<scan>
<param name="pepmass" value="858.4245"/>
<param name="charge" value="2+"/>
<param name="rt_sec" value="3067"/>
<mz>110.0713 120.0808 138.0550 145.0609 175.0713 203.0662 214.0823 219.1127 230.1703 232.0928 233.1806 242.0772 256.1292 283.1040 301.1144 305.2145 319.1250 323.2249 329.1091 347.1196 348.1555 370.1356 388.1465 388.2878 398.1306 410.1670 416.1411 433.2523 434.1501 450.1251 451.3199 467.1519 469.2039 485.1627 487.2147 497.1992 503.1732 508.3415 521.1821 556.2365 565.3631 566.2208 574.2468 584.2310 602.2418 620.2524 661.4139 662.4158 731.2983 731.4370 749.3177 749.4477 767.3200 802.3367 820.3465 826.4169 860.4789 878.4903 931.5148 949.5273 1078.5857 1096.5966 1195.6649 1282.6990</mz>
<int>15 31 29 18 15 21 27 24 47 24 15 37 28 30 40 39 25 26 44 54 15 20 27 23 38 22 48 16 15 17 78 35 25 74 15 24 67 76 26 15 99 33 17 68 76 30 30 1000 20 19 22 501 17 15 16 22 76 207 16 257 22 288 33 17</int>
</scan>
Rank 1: DSGSSSVFAESPGGK[TMTpro]
Conf.: almost certain
Molecular formula: C66[13C]7H115N17[15N]2O28; Calculated monoisotopic mass: 1714.8334 Da; Error: +0.6 ppm; Matched intensity: 80%; Bond coverage: 12 of 14; Precursor neutral mass: 1714.834 Da
Peak annotations: y1 +K[TMTpro] at 451.3199 | y2 +G at 508.3415 | y3 +G at 565.3631 | y4 +P at 662.4158 | y5 +S at 749.4477 | y6 +E at 878.4903 | y7 +A at 949.5273 | y8 +F at 1096.5966 | y9 +V at 1195.6649 | y10 +S at 1282.6990 | b2 +DS at 203.0662 | b4 +GS at 347.1196 | b5 +S at 434.1501 | b6 +S at 521.1821 | b7 +V at 620.2524 | b8 +F at 767.3200 | y5-H2O at 731.4370 | y6-H2O at 860.4789 | y7-H2O at 931.5148 | y8-H2O at 1078.5857 | b3-H2O at 242.0772 | b4-H2O at 329.1091 | b5-H2O at 416.1411 | b6-H2O at 503.1732 | b7-H2O at 602.2418 | b9-H2O at 820.3465 | a2 at 175.0713 | a3 at 232.0928 | a4 at 319.1250 | internal SG at 145.0609 | internal FA at 219.1127 | internal FAE at 348.1555 | immonium F at 120.0808 | cleaved tag at 305.2145

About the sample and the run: Sample source (organism): Rattus norvegicus. Sample conditions: material: hippocampus; time: young adult (8 weeks old at start); tmt mix: ethanol gavage and water gavage rats; fraction: 11. Protease: trypsin. Instrument of acquisition: Q Exactive HF.